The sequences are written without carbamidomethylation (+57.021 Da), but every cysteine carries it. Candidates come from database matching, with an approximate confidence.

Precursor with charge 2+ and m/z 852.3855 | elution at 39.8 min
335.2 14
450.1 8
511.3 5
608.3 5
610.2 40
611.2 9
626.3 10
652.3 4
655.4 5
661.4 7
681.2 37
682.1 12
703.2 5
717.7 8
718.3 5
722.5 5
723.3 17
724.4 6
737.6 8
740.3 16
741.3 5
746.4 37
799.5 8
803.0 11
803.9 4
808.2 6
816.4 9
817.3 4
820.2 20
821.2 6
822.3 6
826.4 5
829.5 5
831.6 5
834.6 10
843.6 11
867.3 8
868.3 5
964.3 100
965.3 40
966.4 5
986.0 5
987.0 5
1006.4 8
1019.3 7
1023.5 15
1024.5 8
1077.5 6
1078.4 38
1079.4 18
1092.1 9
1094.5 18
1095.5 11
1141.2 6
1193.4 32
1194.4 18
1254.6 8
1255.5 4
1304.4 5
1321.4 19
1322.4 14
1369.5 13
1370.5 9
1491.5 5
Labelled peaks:
y_2: 335.2
y_3: 450.1
y_4: 610.2
y_5: 681.2
y_6: 867.3
y_7: 964.3
y_8: 1078.4
y_9: 1193.4
y_10: 1321.4
y_10++: 661.4
y_11++: 717.7
y_12: 1491.5
y_12++: 746.4
y_13++: 803.0
b_5: 511.3
b_6: 626.3
b_7: 740.3
b_9: 1023.5
b_10: 1094.5
b_11: 1254.6
b_12: 1369.5
y_10-NH3: 1304.4
y_10-H2O++: 652.3
b_6-H2O: 608.3
b_7-NH3: 723.3
b_9-NH3: 1006.4
b_10-NH3: 1077.5
precursor-H2O++: 843.6
y_4 13C: 611.2
y_5 13C: 682.1
b_7-NH3 13C: 724.4
b_7 13C: 741.3
y_6 13C: 868.3
y_7 13C: 965.3
b_9 13C: 1024.5
y_8 13C: 1079.4
b_10 13C: 1095.5
y_9 13C: 1194.4
b_11 13C: 1255.5
y_10 13C: 1322.4
b_12 13C: 1370.5
Candidate peptides:
1) VLGLQDNPWACDCR: high, 99%
Mods: only the fixed ones; Calculated monoisotopic mass: 1702.7556 Da; Error: +0.5 ppm; Explained intensity: 81%; Bond coverage: 12 of 13; Source protein: Leucine-rich repeat, immunoglobulin-like domain and transmembrane domain-containing protein 1 (LRIT1, Q9P2V4); Protein's organism: Homo sapiens; Observed mass: 1702.756 Da; Order not fixed by the main ion series: C13-R14

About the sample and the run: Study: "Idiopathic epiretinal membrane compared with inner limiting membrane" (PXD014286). Sample from Homo sapiens. Sample conditions: material: epiretinal membrane; clinical group: idiopathic epiretinal membrane. Digestion: trypsin. Which instrument and fragmentation? Orbitrap Fusion and CID. MS2 resolution: low (0.5 m/z tolerance).